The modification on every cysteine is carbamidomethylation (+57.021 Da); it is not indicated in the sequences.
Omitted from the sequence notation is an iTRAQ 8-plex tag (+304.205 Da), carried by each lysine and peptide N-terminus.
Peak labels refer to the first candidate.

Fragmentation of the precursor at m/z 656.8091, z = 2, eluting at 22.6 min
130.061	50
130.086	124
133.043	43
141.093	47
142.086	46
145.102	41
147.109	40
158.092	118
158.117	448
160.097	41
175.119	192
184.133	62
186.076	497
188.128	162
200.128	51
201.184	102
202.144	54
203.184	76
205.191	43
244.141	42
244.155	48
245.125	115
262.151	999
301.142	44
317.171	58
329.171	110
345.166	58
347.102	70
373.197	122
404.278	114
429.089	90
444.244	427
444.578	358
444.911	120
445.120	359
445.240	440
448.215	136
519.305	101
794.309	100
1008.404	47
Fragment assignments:
* 175.119 = y1
* 262.151 = y2
* 448.215 = y4
* 794.309 = y7
* 404.278 = b1
* 519.305 = b2
* 158.092 = y1-17
* 244.141 = y2-18
* 245.125 = y2-17
* 347.102 = DCA internal
* 133.043 = Imm-C(cam)
Putative peptide: VDCADADSR (almost certain)
PTMs: only the fixed ones
Molecular formula: C44[13C]7H85N16[15N]O21S
Calculated mass: 1311.6032 Da
Share of listed intensity explained: 33%
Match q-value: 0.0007

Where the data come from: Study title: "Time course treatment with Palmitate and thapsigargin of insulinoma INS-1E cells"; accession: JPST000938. The sample under study is from Rattus rattus. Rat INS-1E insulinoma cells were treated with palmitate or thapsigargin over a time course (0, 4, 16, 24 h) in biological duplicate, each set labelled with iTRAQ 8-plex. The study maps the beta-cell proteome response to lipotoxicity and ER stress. Conditions of this sample: material: INS-1E insulinoma cells; strain: INS-1E. Proteins were proteolysed with trypsin. Instrument: LTQ Orbitrap Velos (fragmentation by HCD).